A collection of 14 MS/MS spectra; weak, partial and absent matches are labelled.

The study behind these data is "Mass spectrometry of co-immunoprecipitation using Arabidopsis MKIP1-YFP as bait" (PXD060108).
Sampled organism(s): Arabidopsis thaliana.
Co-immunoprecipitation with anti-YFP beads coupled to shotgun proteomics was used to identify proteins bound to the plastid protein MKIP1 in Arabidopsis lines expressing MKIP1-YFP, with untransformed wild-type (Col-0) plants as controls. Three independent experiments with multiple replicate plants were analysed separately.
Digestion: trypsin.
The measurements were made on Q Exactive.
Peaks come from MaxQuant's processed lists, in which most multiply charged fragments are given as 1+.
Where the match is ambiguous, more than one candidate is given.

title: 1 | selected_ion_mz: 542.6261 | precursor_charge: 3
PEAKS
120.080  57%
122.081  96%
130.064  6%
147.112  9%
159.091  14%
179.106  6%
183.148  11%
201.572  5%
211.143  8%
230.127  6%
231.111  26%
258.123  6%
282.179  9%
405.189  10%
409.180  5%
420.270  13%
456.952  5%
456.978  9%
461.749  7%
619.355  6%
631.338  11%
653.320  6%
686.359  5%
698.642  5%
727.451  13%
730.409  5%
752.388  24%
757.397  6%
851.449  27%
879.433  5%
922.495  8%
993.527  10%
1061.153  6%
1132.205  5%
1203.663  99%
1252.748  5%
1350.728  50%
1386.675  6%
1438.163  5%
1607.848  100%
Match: QFFPLAAVVGQEGIK and a sodium ion in place of a proton (+21.982 Da), position not fixed by the fragments
Probability: 90%
Ions assigned: 120.080 (immonium F); 147.112 (y1); 183.148 (internal PL-CO); 211.143 (internal PL); 258.123 (b2-H2O); 282.179 (internal PLA); 405.189 (b3-H2O); 461.749 (y9 2+); 653.320 (y6); 686.359 (b6-H2O); 752.388 (y7); 757.397 (b7-H2O); 851.449 (y8); 922.495 (y9); 993.527 (y10); 1203.663 (y12); 1350.728 (y13)

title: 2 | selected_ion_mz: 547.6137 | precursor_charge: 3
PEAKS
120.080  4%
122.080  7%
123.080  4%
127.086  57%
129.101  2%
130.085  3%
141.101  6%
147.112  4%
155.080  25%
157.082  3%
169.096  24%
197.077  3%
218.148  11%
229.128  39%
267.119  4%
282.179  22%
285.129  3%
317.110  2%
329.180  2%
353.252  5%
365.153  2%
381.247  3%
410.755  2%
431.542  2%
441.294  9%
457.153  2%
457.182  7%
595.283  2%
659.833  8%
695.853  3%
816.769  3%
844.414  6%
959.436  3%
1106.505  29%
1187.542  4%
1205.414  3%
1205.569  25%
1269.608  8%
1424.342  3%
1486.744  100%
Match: GPPALVFDFSQLEAK + a sodium ion in place of a proton (+21.982 Da) (site open)
Probability: 90%
Ions assigned: 120.080 (immonium F); 127.086 (a2); 129.101 (y1-H2O); 130.085 (y1-NH3); 141.101 (internal PA-CO); 147.112 (y1); 155.080 (b2); 169.096 (internal PA); 218.148 (y2); 282.179 (internal PAL); 329.180 (internal SQL); 381.247 (internal PALV); 659.833 (y11 2+); 844.414 (y7); 959.436 (y8); 1106.505 (y9); 1205.569 (y10); 1486.744 (y13)

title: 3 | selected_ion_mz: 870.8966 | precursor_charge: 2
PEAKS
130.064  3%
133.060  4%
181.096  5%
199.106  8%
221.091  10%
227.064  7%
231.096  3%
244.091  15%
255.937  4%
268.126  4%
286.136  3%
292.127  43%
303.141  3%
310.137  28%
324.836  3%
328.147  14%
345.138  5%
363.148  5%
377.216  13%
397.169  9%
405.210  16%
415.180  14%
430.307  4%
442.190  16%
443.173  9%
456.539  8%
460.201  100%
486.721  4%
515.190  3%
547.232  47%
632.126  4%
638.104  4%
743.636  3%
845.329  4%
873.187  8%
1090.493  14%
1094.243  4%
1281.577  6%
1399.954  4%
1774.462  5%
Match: YGAIIGDFNGWSPTEN
Probability: 90%
Modifications: none
Molecular formula: C79H109N19O26
Theoretical neutral mass: 1739.7791 Da
Ions assigned: 133.060 (y1); 181.096 (internal PT-H2O); 199.106 (internal PT); 221.091 (b2); 231.096 (internal TE); 244.091 (y2-H2O); 286.136 (internal IGD); 292.127 (b3); 310.137 (internal PTE-H2O); 328.147 (internal PTE); 345.138 (y3-H2O); 363.148 (y3); 377.216 (a4); 405.210 (b4); 415.180 (internal SPTE); 442.190 (y4-H2O); 443.173 (y4-NH3); 460.201 (y4); 547.232 (y5); 1281.577 (b12)

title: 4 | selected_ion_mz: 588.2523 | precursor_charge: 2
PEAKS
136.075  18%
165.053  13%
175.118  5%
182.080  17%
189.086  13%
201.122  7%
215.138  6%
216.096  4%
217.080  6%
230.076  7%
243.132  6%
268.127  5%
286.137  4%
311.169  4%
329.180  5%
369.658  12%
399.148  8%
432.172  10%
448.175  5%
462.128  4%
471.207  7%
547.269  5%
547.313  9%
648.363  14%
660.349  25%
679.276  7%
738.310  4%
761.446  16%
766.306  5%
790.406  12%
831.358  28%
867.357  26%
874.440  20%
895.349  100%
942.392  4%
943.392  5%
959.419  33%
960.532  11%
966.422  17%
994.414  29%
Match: SEQWNVEVY and a sodium ion in place of a proton (+21.982 Da), position not fixed by the fragments
Probability: 90%
Ions assigned: 136.075 (immonium Y); 182.080 (y1); 189.086 (a2); 217.080 (b2); 432.172 (y3); 831.358 (y6); 867.357 (a7); 895.349 (b7); 942.392 (y7-NH3); 943.392 (y7-NH3 iso1); 959.419 (y7); 966.422 (a8); 994.414 (b8)

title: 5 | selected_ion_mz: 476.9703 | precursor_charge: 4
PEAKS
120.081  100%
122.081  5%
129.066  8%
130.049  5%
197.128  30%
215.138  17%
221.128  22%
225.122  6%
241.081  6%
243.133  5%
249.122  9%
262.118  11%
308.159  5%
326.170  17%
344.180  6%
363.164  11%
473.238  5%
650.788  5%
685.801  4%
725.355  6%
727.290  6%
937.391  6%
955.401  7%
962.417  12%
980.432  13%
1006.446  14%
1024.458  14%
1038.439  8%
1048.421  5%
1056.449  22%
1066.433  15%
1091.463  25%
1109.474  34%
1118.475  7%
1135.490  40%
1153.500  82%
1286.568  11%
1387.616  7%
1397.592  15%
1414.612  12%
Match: EITFNFPTIDKLDGQE + a calcium ion in place of two protons (+37.947 Da) (site open)
Probability: 90%
Species: Arabidopsis thaliana
Ions assigned: 120.081 (immonium F); 130.049 (y1-H2O); 215.138 (a2); 221.128 (internal TF-CO); 225.122 (b2-H2O); 243.133 (b2); 249.122 (internal TF); 262.118 (internal FN); 326.170 (b3-H2O); 344.180 (b3); 363.164 (internal TFN); 473.238 (b4-H2O); 650.788 (y11 2+); 727.290 (y6); 937.391 (y8-H2O); 955.401 (y8); 1038.439 (y9-H2O); 1056.449 (y9); 1135.490 (y10-H2O); 1153.500 (y10); 1397.592 (y12-NH3); 1414.612 (y12)

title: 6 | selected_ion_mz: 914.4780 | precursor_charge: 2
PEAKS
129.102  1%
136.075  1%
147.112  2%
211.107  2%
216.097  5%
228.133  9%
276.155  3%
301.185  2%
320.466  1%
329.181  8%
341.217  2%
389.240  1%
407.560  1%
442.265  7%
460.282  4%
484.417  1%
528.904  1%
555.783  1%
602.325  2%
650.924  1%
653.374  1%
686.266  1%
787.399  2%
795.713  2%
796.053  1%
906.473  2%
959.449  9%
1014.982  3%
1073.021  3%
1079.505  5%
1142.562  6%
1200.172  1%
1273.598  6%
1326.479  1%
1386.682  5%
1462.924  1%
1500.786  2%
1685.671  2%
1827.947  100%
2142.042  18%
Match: none found

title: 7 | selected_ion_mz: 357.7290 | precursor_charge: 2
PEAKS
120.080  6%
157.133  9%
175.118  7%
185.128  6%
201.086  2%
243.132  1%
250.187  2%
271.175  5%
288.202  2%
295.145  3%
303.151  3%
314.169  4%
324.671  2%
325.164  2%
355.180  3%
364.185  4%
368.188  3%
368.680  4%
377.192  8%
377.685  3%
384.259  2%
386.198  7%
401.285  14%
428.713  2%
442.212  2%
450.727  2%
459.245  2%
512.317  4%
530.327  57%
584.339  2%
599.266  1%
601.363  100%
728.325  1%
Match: unidentified

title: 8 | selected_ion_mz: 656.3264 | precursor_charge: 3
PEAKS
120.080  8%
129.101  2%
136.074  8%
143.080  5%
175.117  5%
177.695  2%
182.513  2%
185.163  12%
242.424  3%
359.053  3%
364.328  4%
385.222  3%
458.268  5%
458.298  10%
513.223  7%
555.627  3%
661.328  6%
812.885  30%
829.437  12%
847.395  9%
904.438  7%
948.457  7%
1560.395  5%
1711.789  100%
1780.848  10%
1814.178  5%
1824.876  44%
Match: AALSTSDVIELPTQDQLK with a calcium ion in place of two protons (+37.947 Da) (unlocalised)
Probability: 40%
Ions assigned: 129.101 (y1-H2O); 143.080 (b2); 661.328 (y11 2+); 812.885 (y14 2+); 829.437 (y7); 847.395 (y15-H2O 2+); 904.438 (y16-NH3 2+); 948.457 (y17 2+); 1711.789 (y15); 1824.876 (y16)

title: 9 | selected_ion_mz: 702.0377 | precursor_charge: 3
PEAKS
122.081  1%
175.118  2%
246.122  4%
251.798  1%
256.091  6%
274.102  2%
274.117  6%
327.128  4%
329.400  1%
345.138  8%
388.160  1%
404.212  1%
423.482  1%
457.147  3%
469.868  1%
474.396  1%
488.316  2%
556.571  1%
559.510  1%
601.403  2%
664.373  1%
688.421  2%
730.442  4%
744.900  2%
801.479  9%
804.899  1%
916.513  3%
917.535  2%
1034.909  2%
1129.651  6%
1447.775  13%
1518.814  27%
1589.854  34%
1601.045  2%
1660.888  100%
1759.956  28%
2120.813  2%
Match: not identified

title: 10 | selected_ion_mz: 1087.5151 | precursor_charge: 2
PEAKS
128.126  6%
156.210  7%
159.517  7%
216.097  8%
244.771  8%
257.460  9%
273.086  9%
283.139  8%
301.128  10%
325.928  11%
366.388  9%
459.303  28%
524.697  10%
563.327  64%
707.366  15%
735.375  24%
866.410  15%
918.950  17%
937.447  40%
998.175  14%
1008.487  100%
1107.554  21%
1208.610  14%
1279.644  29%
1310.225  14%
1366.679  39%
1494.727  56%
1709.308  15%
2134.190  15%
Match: GGWNTYQSATVAAMGDGFIAR isolated at M+1
Probability: 98%
Modifications: none
Molecular formula: C95H141N27O30S
Theoretical neutral mass: 2172.0058 Da
Ions assigned: 216.097 (internal NT); 301.128 (b3); 563.327 (y5); 735.375 (y7); 866.410 (y8); 937.447 (y9); 1008.487 (y10); 1107.554 (y11); 1208.610 (y12); 1279.644 (y13); 1366.679 (y14); 1494.727 (y15)

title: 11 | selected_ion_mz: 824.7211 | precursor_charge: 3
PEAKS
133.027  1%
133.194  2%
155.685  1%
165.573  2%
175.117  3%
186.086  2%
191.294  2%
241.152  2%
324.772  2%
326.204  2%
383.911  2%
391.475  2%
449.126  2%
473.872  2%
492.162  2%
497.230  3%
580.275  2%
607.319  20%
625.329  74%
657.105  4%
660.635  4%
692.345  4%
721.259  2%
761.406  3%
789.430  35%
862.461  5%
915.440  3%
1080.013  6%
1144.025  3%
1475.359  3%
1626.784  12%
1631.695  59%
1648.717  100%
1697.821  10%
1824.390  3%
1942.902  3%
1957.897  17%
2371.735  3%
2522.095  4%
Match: not identified

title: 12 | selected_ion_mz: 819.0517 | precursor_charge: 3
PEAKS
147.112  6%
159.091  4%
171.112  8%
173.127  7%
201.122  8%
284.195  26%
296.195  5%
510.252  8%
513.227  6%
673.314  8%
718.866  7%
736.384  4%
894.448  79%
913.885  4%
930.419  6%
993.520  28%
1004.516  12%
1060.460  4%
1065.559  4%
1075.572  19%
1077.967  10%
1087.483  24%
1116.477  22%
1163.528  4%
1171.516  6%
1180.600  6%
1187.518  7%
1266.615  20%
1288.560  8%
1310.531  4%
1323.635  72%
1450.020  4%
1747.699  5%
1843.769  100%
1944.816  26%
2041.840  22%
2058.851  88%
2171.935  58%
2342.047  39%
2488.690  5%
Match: unknown

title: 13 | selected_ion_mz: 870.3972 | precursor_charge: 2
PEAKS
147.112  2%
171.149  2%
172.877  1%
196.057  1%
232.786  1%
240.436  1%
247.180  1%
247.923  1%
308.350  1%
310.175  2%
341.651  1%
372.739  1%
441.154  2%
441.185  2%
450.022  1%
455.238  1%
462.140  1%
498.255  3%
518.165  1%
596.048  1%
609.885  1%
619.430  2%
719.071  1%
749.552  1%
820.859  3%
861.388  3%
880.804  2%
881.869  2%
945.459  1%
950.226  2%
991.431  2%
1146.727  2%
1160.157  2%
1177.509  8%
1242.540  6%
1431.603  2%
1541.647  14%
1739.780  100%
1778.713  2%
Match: VVNSYWLNEDSTYK with a sodium ion in place of a proton (+21.982 Da) (unlocalised)
Probability: 90%
Ions assigned: 147.112 (y1); 171.149 (a2); 310.175 (y2); 498.255 (y4); 820.859 (y13 2+); 861.388 (prec-H2O 2+); 991.431 (y8); 1177.509 (y9); 1242.540 (b10); 1541.647 (y12); 1739.780 (prec)

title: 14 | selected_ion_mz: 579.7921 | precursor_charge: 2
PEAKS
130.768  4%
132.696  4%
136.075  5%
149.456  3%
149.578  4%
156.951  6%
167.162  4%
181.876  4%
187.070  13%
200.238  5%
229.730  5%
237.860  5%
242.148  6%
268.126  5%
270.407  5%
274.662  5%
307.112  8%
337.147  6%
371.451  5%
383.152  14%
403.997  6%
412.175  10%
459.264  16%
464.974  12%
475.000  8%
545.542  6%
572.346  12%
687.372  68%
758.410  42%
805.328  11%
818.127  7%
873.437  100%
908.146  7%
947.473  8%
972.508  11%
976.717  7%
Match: none found